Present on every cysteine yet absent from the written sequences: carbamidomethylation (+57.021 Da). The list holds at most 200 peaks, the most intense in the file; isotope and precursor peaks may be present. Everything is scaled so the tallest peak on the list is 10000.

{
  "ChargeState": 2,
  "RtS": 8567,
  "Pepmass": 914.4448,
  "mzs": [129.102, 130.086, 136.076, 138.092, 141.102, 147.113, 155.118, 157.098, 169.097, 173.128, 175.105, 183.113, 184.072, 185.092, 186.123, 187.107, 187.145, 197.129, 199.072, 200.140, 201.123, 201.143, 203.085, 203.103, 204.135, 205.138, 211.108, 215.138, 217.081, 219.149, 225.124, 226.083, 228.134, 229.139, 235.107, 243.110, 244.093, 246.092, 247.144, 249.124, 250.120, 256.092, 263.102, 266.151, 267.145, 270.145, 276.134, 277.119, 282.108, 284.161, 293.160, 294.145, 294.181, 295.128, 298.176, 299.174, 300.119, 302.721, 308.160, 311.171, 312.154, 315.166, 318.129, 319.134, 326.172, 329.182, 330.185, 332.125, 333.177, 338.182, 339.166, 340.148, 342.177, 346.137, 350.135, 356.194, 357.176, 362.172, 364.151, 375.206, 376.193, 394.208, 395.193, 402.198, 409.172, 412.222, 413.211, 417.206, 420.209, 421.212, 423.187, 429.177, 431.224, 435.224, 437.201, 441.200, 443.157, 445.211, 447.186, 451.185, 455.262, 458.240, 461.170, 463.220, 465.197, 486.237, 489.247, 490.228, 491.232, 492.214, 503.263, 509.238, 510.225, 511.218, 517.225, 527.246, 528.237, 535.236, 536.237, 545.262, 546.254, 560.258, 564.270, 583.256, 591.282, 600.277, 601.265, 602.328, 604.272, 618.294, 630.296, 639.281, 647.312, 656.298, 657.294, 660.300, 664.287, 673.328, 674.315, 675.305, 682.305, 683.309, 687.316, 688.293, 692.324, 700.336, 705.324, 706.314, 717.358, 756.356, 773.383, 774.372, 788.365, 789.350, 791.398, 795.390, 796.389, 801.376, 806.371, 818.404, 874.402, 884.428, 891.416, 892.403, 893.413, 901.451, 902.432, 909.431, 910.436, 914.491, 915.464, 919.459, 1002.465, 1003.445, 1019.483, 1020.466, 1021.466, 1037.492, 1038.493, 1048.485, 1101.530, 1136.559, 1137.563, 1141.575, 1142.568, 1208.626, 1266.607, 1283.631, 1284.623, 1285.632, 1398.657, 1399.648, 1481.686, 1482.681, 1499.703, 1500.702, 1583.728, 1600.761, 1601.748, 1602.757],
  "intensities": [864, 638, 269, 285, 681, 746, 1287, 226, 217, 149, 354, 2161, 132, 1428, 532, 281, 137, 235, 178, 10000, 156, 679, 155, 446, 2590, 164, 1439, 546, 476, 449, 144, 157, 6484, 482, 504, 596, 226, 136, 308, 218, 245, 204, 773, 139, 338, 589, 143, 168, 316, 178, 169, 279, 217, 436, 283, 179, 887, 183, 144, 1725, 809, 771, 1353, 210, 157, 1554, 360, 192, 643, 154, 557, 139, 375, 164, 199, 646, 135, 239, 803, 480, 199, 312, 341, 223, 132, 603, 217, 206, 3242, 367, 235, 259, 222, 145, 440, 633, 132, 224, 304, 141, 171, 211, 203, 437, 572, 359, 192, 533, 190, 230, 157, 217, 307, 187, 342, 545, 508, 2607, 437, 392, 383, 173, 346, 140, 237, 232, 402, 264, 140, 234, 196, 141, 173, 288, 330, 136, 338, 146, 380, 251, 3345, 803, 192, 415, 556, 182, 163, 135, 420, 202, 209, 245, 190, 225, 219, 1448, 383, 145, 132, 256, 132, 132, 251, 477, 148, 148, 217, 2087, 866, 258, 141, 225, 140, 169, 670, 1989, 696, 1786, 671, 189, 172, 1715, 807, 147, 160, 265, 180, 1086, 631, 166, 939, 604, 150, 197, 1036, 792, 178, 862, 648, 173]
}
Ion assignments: y1-H2O at 129.102, y1-NH3 at 130.086, y1 at 147.113, internal TT-H2O at 185.092, y2-H2O at 186.123, y2-NH3 at 187.107, internal LT-CO at 187.145, internal LT-H2O at 197.129, internal TD-H2O at 199.072, a2 at 200.140, a2 isotope at 201.143, internal TT at 203.103, y2 at 204.135, y2 isotope at 205.138, b2-NH3 at 211.108, internal LT at 215.138, internal TD at 217.081, internal FV-CO at 219.149, b2 at 228.134, b2 isotope at 229.139, internal DF-CO at 235.107, internal QN at 243.110, internal FV at 247.144, internal DF at 263.102, internal TTD-H2O at 300.119, b3-H2O at 311.171, b3-NH3 at 312.154, y3-H2O at 315.166, internal TTD at 318.129, internal TTD isotope at 319.134, b3 at 329.182, b3 isotope at 330.185, internal FDS-H2O at 332.125, y3 at 333.177, internal VQN at 342.177, internal TDF-H2O at 346.137, internal FDS at 350.135, internal QNL at 356.194, internal DFV at 362.172, internal TDF at 364.151, internal FVQ at 375.206, y4-H2O at 402.198, b4-H2O at 412.222, y4 at 420.209, y4 isotope at 421.212, internal VQNL at 455.262, internal TDFV at 463.220, internal TTDF at 465.197, internal FVQN at 489.247, internal DFVQ at 490.228, internal DFVQ isotope at 491.232, internal QNLF at 503.263, y5-H2O at 517.225, b5-H2O at 527.246, y5 at 535.236, y5 isotope at 536.237, b5 at 545.262, b6-H2O at 674.315, b6-NH3 at 675.305, y6 at 682.305, y6 isotope at 683.309, b6 at 692.324, b7-H2O at 773.383, b7-NH3 at 774.372, b7 at 791.398, y7 at 795.390, y7 isotope at 796.389, y8-H2O at 891.416, y8-NH3 at 892.403, y8-NH3 isotope at 893.413, b8-H2O at 901.451, b8-NH3 at 902.432, y8 at 909.431, y8 isotope at 910.436, b8 at 919.459, y9-H2O at 1019.483, y9-NH3 at 1020.466, y9-NH3 isotope at 1021.466, y9 at 1037.492, y9 isotope at 1038.493, y10 at 1136.559, y10 isotope at 1137.563, y11-NH3 at 1266.607, y11 at 1283.631, y12 at 1398.657, y13-H2O at 1481.686, y13-NH3 at 1482.681, y13 at 1499.703, y13 isotope at 1500.702, y14-NH3 at 1583.728, y14 at 1600.761
Interpretation: NLTTDFVQNLFDSEGK
Estimated confidence: confident
Close rivals: none in contention
Modified residues: none
Molecular formula: C80H122N20O29
Theoretical neutral mass: 1826.8687 Da
Error: +3.5 ppm
Matched intensity: 73%
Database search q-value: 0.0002

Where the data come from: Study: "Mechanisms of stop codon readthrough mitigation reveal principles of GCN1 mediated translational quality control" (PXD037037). Species listed for the study: Caenorhabditis elegans and Homo sapiens. The peptides result from digestion with trypsin. Measured on Q Exactive HF (HCD).